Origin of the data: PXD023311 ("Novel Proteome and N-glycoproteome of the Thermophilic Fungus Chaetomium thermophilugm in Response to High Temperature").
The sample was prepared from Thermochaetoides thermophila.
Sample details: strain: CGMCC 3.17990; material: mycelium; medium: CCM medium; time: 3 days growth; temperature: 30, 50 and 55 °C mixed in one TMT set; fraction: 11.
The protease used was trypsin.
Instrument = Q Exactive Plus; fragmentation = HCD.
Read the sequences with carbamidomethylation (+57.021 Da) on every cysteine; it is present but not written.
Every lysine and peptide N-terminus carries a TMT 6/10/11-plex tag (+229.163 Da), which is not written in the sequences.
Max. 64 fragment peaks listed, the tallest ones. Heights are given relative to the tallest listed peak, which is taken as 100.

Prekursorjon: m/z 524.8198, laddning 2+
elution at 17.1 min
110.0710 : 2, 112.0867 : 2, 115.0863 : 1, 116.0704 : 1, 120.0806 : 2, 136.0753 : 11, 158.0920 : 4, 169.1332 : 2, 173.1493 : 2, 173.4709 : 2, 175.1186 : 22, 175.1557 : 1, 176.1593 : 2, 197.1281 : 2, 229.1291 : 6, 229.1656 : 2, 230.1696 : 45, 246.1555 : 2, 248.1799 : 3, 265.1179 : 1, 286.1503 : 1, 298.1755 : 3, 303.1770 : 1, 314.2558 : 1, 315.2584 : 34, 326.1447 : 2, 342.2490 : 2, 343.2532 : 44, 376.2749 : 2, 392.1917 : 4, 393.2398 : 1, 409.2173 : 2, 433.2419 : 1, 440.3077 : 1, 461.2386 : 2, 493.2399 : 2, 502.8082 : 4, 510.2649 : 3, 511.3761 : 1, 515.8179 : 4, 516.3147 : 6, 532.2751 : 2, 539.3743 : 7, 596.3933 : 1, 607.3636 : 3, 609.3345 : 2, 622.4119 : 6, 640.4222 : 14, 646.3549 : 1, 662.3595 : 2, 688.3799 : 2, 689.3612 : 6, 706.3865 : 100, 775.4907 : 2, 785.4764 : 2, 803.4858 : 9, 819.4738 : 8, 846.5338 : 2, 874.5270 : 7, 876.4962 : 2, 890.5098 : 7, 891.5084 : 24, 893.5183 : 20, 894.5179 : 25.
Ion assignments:
mz,ion
706.3865,y6
230.1696,intact tag
343.2532,b1
315.2584,a1
175.1186,y1
640.4222,b4
136.0753,Y immonium
803.4858,b5
539.3743,b3
874.5270,b6
689.3612,y6-17
229.1291,y2-17
622.4119,b4-18
158.0920,y1-17
392.1917,y3-17
515.8179,p-18^2
298.1755,PVT internal
510.2649,y4
609.3345,y5
775.4907,a5
112.0867,R-17 immonium
532.2751,PVTYA internal
688.3799,y6-18
493.2399,y4-17
409.2173,y3
461.2386,PVTY internal
197.1281,PV internal
169.1332,PV-28 internal
246.1555,y2
785.4764,b5-18
440.3077,b2
265.1179,TY internal
511.3761,a3
Assignment: IPVTYAR [very high, 99%]
Mods: only the fixed ones; Elemental formula: C46[13C]4H82N11[15N]O12; Backbone bonds with an ion: 6 of 6; Observed mass: 1047.625 Da